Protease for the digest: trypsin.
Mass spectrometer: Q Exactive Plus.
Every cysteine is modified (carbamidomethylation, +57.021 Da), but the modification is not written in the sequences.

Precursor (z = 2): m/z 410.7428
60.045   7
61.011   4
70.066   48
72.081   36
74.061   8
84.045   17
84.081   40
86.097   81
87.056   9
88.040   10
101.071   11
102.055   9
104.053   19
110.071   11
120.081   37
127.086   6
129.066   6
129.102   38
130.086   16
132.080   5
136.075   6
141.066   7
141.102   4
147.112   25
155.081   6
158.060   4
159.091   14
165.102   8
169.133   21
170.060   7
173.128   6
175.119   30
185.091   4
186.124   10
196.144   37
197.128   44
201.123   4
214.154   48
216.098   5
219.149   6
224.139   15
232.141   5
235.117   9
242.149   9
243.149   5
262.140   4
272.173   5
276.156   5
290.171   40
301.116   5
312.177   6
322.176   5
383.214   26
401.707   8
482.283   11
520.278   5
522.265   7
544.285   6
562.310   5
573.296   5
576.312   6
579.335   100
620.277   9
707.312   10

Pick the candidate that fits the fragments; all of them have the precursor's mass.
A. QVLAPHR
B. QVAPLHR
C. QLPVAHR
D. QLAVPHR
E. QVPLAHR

Option C, QLPVAHR.

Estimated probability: 98%
Interpreted peaks:
| m/z | ion |
|---|---|
| 70.066 | Imm-P |
| 72.081 | Imm-V |
| 84.045 | Imm-Q-NH3 |
| 86.097 | Imm-L/I |
| 101.071 | a1 |
| 110.071 | Imm-H |
| 169.133 | int. PV-CO |
| 175.119 | y1 |
| 197.128 | int. PV |
| 214.154 | a2 |
| 224.139 | b2-H2O |
| 242.149 | b2 |
| 290.171 | y5++ |
| 312.177 | y2 |
| 322.176 | b3-NH3 |
| 383.214 | y3 |
| 482.283 | y4 |
| 562.310 | y5-NH3 |
| 579.335 | y5 |